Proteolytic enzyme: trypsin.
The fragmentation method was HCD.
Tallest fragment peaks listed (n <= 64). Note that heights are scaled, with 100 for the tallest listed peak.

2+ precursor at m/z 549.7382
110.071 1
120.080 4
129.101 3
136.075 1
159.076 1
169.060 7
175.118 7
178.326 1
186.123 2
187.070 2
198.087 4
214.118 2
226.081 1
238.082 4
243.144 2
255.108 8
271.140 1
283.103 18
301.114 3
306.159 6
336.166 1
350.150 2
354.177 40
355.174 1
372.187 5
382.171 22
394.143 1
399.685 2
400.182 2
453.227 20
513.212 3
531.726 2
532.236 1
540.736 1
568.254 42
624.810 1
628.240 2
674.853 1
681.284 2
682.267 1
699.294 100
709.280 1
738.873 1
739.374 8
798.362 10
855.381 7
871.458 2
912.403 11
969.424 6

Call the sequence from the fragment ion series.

Since the precursor at m/z 549.7382 has charge 2+, its neutral mass is 1097.462 Da.

y ladder as read from the C-terminus, with water plus a proton (19.018) as the base:
y1 175.118: +156.100 = R
y2 306.159: +131.041 = M
y3 453.227: +147.068 = F
y4 568.254: +115.027 = D
y5 699.294: +131.040 = M
y6 798.362: +99.068 = V
y7 855.381: +57.019 = G
y8 912.403: +57.022 = G
y9 969.424: +57.021 = G
Remainder from the last y ion to MH+: 129.05 = E

The b series is read from the N-terminus and starts from a proton (1.007):
b(n) 187.070: +186.063 = tentatively W, or A + D, or E + G, order unknown
b(n) 301.114: +114.044 = tentatively N, or G + G
b(n) 400.182: +99.068 = V

EGGGVMDFMR matches; calculated mass 1097.463 Da.

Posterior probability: 99%
Fragment matches: 175.118 is y(1); 306.159 is y(2); 453.227 is y(3); 568.254 is y(4); 699.294 is y(5); 350.150 is y(5)(2+); 798.362 is y(6); 399.685 is y(6)(2+); 855.381 is y(7); 912.403 is y(8); 969.424 is y(9); 187.070 is b(2); 301.114 is b(4); 400.182 is b(5); 681.284 is y(5)-18; 682.267 is y(5)-17; 169.060 is b(2)-18; 226.081 is b(3)-18; 283.103 is b(4)-18; 382.171 is b(5)-18; 513.212 is b(6)-18; 628.240 is b(7)-18; 159.076 is a(2); 372.187 is a(5); 540.736 is prec-18(2+); 214.118 is internal GGV; 271.140 is internal GGGV; 394.143 is internal MDF; 120.080 is imm(F)